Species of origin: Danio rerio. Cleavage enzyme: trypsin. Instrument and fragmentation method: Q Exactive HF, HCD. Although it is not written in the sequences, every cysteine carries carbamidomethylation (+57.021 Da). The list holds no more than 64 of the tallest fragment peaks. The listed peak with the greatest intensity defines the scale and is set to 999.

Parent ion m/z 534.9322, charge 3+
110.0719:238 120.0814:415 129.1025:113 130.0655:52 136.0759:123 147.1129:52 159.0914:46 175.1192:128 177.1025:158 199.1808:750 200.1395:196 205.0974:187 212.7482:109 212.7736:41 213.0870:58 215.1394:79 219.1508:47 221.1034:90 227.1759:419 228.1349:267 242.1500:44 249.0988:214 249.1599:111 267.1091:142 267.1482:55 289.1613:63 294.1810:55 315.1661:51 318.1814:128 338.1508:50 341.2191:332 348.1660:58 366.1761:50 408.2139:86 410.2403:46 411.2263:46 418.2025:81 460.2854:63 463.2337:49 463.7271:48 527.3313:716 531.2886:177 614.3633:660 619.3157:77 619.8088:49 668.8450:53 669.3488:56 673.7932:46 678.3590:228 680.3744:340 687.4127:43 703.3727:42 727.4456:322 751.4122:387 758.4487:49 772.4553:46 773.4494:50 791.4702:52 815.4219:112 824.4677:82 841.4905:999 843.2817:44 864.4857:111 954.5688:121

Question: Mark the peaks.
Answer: 175.1192: y1 +R | 289.1613: y3 +GG | 418.2025: y4 +E | 531.2886: y5 +I | 678.3590: y6 +F | 815.4219: y7 +H | 408.2139: y7(2+) | 619.3157: y10(2+) +FFQ | 668.8450: y11(2+) +V | 267.1091: b2 +EH | 366.1761: b3 +V | 463.2337: y8-18(2+) | 463.7271: y8-17(2+) | 249.0988: b2-18 | 348.1660: b3-18 | 110.0719: Imm-H | 120.0814: Imm-F | 669.3488: y11(2+) isotope

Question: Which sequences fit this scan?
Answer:
1. EHVFFQHFIEGGR | 99%
Probable co-eluting peptide: ILNLSPAALR (2+, m/z 534.33): 227.1759: b2 | 341.2191: b3 | 527.3313: y5 | 614.3633: y6 | 727.4456: y7 | 841.4905: y8 | 954.5688: y9